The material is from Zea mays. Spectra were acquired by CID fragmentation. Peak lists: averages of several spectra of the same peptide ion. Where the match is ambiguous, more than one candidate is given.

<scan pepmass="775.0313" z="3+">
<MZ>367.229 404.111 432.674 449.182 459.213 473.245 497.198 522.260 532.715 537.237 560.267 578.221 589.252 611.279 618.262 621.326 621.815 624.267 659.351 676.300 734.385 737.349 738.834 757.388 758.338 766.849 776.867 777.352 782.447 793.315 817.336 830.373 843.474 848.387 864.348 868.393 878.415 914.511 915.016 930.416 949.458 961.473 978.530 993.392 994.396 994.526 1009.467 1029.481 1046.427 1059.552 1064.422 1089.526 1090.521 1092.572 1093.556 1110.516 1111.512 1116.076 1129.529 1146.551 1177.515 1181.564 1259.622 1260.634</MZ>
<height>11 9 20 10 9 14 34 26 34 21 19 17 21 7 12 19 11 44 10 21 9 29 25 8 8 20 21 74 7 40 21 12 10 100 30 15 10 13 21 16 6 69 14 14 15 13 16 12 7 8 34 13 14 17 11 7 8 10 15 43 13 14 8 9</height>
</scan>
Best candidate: VMAM[+15.9949]ESQAEALGQLATDDLEGK (60%); else VM[+15.9949]AMESQAEALGQLATDDLEGK (35%)
Too few site-determining ions to place the modification firmly.
What each peak is (first sequence): {"y8": 848.387, "y7": 777.352, "y9": 961.473, "y11": 1146.551, "b7": 793.315, "b10": 1064.422, "b8": 864.348, "y6": 676.300, "y12-H2O^2": 621.326, "b5": 578.221, "y11-NH3": 1129.529, "b9+i": 994.396, "b9": 993.392, "y10+i": 1090.521, "b11": 1177.515, "y10": 1089.526, "y8-H2O": 830.373, "y12-NH3^2": 621.815, "b4": 449.182, "y12+i": 1260.634, "y12": 1259.622, "b10-H2O": 1046.427}